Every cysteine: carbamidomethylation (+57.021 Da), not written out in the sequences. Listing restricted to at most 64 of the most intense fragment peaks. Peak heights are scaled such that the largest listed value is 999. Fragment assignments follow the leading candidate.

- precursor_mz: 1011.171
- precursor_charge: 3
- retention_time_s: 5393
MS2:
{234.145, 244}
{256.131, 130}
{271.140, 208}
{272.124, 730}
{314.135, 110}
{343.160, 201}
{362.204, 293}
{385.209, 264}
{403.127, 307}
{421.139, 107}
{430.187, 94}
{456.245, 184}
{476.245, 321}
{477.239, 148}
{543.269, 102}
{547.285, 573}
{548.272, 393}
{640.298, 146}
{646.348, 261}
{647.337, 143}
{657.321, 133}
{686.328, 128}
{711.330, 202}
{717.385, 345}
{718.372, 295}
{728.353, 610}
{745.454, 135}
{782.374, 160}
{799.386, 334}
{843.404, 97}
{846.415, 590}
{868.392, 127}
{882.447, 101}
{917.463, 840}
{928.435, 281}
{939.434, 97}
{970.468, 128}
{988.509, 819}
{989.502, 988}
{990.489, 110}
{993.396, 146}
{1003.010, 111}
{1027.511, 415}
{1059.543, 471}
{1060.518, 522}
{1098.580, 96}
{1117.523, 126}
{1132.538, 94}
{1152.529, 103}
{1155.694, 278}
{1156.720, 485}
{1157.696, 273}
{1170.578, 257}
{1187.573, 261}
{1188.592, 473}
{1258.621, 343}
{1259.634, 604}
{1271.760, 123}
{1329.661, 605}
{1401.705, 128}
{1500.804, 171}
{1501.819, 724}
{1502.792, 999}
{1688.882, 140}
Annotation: y2 at 234.15 | y4 at 362.20 | y5 at 476.25 | y6 at 547.29 | y7 at 646.35 | y8 at 717.39 | y9 at 846.42 | y10 at 917.46 | y11 at 988.51 | y12 at 1059.54 | y14 at 1258.62 | y15 at 1329.66 | y22^2 at 1003.01 | b3 at 272.12 | b4 at 385.21 | b5 at 456.25 | b6 at 543.27 | b7 at 657.32 | b8 at 728.35 | b9 at 799.39 | b10 at 928.44 | b11 at 1027.51 | y13-17 at 1170.58 | b7-17 at 640.30 | b8-17 at 711.33 | b9-17 at 782.37 | int AAQ at 271.14 | int AAAE at 343.16
Putative peptide: AAEIASNAAEVTTETATAAAQAAAEAVANGASK (confidence 0.99)
Modifications: none; Formula: C124H207N37O51; Bond coverage: 21 of 32; Observed mass: 3030.491 Da

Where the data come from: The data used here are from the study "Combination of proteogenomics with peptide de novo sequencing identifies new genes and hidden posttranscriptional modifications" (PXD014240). The sample under study is from Sordaria macrospora. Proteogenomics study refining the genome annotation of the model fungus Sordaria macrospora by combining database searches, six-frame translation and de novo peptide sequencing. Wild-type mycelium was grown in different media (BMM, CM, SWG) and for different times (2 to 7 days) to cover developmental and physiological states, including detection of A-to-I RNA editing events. Sample details: strain: R19027 (wild type); genotype: wild type; genome: PRJNA391581; material: mycelium; time: 7 days; medium: BMM liquid medium; method: trypsin digestion, pH 8. The proteins were cleaved with trypsin.